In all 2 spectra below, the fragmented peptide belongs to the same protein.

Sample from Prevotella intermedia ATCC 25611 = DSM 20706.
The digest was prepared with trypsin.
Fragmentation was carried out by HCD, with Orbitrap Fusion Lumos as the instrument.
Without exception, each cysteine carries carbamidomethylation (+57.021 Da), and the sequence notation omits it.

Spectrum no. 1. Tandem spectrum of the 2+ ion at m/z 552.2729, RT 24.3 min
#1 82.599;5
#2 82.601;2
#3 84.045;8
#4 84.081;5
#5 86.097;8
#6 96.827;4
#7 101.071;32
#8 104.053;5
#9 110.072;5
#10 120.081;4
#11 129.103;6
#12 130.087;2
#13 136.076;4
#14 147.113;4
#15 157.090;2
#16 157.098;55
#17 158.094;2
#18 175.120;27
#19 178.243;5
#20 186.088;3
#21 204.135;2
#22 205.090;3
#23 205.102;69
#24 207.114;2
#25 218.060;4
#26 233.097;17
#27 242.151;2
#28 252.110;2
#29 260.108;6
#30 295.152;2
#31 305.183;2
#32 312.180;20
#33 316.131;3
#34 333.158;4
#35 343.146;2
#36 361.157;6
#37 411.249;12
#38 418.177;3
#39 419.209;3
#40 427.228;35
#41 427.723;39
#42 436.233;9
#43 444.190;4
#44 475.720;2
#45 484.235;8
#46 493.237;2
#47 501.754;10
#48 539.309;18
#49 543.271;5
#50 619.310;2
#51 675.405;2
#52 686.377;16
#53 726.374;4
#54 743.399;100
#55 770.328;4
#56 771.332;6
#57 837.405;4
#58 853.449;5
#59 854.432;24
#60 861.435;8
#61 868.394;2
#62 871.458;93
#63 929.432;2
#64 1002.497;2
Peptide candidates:
1) TMQGFQVHR (high, 99%)
Peaks accounted for: y1 = 175.12 | y2 = 312.18 | y3 = 411.25 | y4 = 539.31 | y5 = 686.38 | y6 = 743.40 | y7 = 871.46 | y7²⁺ = 436.23 | y8 = 1002.50 | y8²⁺ = 501.75 | b2 = 233.10 | b3 = 361.16 | b4 = 418.18 | b8 = 929.43 | y1-NH3 = 158.09 | y2-NH3 = 295.15 | y6-NH3 = 726.37 | y7-NH3 = 854.43 | y7-NH3²⁺ = 427.72 | y8-NH3²⁺ = 493.24 | b3-H2O = 343.15 | a2 = 205.10 | a3 = 333.16 | parent-H2O²⁺ = 543.27 | internal QG = 186.09 | internal MQ = 260.11 | immonium Q-NH3 = 84.05 | immonium Q = 101.07 | immonium M = 104.05 | immonium H = 110.07 | immonium F = 120.08

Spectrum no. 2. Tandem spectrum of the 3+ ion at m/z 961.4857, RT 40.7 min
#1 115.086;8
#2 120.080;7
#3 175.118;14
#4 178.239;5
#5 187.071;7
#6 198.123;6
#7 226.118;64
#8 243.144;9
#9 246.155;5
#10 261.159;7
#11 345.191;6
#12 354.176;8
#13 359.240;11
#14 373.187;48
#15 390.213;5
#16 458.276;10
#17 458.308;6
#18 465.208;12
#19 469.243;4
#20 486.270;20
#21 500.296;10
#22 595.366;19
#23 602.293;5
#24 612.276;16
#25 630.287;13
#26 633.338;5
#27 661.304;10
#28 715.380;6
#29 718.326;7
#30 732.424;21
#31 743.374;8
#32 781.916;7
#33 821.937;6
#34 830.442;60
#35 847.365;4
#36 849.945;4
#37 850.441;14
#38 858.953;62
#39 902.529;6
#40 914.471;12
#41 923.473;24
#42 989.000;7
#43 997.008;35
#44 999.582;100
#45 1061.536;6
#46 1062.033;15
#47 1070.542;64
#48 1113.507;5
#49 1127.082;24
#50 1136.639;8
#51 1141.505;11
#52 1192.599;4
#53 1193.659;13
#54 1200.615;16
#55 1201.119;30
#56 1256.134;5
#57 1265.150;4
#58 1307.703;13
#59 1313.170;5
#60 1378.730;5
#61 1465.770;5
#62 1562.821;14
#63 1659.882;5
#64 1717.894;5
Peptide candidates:
1) EGAPQFIFFEGPPSANGHPGIHHVLAR (high, 99%)
Peaks accounted for: y1 = 175.12 | y2 = 246.16 | y3 = 359.24 | y4 = 458.31 | y5 = 595.37 | y6 = 732.42 | y8 = 902.53 | y9 = 999.58 | y9²⁺ = 500.30 | y10 = 1136.64 | y11 = 1193.66 | y12 = 1307.70 | y13 = 1378.73 | y14 = 1465.77 | y15 = 1562.82 | y15²⁺ = 781.92 | y16 = 1659.88 | y16²⁺ = 830.44 | y17²⁺ = 858.95 | y18²⁺ = 923.47 | y19²⁺ = 997.01 | y20²⁺ = 1070.54 | y21²⁺ = 1127.08 | y22²⁺ = 1200.62 | y24²⁺ = 1313.17 | b2 = 187.07 | b6 = 630.29 | b7 = 743.37 | y16-NH3²⁺ = 821.94 | y17-H2O²⁺ = 849.95 | y17-NH3²⁺ = 850.44 | y18-H2O²⁺ = 914.47 | y20-H2O²⁺ = 1061.54 | y20-NH3²⁺ = 1062.03 | y23-NH3²⁺ = 1256.13 | b5-H2O = 465.21 | b6-H2O = 612.28 | a6 = 602.29 | a7 = 715.38 | internal PQ-CO = 198.12 | internal PQ = 226.12 | internal FI = 261.16 | internal GAPQ = 354.18 | internal PQF = 373.19 | internal PQFI = 486.27 | internal PQFIF = 633.34 | immonium F = 120.08 | y22²⁺+i = 1201.12

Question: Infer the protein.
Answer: Isoleucine--tRNA ligase (ileS, A0AAD1BKA8).

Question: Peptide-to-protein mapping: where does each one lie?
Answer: EGAPQFIFFEGPPSANGHPGIHHVLAR (38-64), TMQGFQVHR (75-83).

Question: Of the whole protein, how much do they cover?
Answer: Coverage: 36 of 1255 residues, 3%.